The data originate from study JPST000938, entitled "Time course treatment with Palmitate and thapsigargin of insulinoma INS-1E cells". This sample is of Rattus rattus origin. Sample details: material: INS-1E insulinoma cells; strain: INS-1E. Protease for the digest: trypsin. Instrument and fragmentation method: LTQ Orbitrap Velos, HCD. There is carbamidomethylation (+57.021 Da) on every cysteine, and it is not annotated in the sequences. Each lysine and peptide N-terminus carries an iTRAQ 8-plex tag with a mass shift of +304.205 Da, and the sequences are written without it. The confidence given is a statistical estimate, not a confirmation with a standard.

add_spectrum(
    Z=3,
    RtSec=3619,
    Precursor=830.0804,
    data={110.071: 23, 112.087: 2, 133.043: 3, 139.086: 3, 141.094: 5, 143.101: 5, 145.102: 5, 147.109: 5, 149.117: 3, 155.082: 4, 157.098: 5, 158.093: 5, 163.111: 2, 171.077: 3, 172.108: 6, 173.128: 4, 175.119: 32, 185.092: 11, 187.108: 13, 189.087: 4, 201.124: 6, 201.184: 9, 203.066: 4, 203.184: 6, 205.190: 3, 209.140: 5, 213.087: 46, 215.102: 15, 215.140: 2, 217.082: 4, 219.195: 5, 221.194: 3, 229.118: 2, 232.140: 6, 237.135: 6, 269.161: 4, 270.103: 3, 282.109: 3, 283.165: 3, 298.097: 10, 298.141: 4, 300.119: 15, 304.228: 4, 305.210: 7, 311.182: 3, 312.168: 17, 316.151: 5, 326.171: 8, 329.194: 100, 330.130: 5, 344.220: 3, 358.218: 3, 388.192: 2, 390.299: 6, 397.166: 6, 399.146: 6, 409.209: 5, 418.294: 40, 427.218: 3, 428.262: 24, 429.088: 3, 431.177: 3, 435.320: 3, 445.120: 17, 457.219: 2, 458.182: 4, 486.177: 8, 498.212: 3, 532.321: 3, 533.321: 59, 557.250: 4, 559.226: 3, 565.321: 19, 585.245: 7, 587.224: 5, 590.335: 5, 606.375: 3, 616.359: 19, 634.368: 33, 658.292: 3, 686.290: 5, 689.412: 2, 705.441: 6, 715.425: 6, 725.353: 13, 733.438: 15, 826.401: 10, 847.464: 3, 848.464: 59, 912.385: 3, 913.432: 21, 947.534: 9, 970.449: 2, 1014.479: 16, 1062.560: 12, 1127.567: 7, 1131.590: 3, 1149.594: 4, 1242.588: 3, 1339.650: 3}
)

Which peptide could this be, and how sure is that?
LDTVDVDSPDLTSTCHVPGR - secure, 99%

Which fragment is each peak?
y1+: 175.119
y2+: 232.140
y3+: 329.194
y4+: 428.262
y5+: 565.321
y5++: 283.165
y6+: 725.353
y7+: 826.401
y8+: 913.432
y8++: 457.219
y9+: 1014.479
y10+: 1127.567
y11+: 1242.588
y12+: 1339.650
b1+: 418.294
b2+: 533.321
b3+: 634.368
b4+: 733.438
b5+: 848.464
b6+: 947.534
b7+: 1062.560
b8+: 1149.594
y1-NH3+: 158.093
y3-H2O+: 311.182
y3-NH3+: 312.168
b3-H2O+: 616.359
b4-H2O+: 715.425
b8-H2O+: 1131.590
a1+: 390.299
a3+: 606.375
a4+: 705.441
PG internal: 155.082
SP-CO internal: 157.098
TS-H2O internal: 171.077
TV-CO internal: 173.128
SP internal: 185.092
VD-CO internal: 187.108
TS internal: 189.087
TV internal: 201.124
DS internal: 203.066
HV-CO internal: 209.140
PD internal: 213.087
VD internal: 215.102
LT internal: 215.140
DT internal: 217.082
DL internal: 229.118
HV internal: 237.135
CH-CO internal: 270.103
DSP-H2O internal: 282.109
CH internal: 298.097
DTV-H2O internal: 298.141
DSP internal: 300.119
DTV internal: 316.151
PDL internal: 326.171
DVD internal: 330.130
CHV internal: 397.166
TCH internal: 399.146
PDLT internal: 427.218
DTVD internal: 431.177
STCH internal: 486.177
TCHV internal: 498.212
immonium H: 110.071
immonium R-NH3: 112.087
immonium C(cam): 133.043
cleaved tag: 305.210

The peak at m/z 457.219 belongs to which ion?
m/z 457.219 represents y8++, namely the last 8 residues (STCHVPGR), charge 2+.

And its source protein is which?
E3 ubiquitin-protein ligase TRIM21 (Trim21, D4ACF2, Rattus norvegicus), residues 272 to 291.

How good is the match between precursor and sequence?
We calculate m/z 830.0812, so the error is -1.0 ppm.

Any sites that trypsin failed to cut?
No missed cleavages.